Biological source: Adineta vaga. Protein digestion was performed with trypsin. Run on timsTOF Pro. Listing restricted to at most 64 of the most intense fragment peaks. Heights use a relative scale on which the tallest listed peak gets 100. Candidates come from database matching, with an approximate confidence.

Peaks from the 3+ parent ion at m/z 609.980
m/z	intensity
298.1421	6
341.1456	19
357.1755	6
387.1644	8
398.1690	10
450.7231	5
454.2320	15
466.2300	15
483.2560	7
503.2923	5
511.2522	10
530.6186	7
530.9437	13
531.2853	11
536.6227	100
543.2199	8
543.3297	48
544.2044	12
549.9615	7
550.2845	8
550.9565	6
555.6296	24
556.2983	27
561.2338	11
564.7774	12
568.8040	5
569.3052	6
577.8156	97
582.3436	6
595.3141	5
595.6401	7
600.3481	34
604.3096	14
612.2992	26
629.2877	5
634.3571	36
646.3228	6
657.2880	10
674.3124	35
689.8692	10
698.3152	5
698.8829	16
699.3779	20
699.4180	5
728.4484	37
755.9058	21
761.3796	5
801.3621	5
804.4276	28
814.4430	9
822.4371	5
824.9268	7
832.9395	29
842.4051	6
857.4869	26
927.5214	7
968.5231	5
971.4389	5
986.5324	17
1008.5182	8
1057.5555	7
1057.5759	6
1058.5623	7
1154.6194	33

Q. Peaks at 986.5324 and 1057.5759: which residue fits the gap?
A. The gap equals 71.0435 and corresponds to alanine (A), which has a residue mass of 71.0371.

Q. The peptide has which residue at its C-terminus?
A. K, that is, lysine.

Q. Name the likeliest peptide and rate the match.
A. YGPNELPAEEGKPLWK
Match confidence: 99%

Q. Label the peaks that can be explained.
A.
internal-PAE	298.1421
internal-PNE	341.1456
internal-NEL	357.1755
internal-GPNE	398.1690
internal-PNEL	454.2320
y14^3	536.6227
b5-H2O	543.2199
y4	543.3297
b5-NH3	544.2044
y15^3	555.6296
b5	561.2338
y10-H2O^2	568.8040
y10-NH3^2	569.3052
y10^2	577.8156
p-NH3^3	604.3096
internal-PAEEGK	612.2992
y11^2	634.3571
a6	646.3228
b6-NH3	657.2880
b6	674.3124
y12-H2O^2	689.8692
y12^2	698.8829
y6	728.4484
y13^2	755.9058
y14^2	804.4276
y15^2	832.9395
b8	842.4051
y7	857.4869
y8-H2O	968.5231
b9	971.4389
y8	986.5324
y9	1057.5759
y10	1154.6194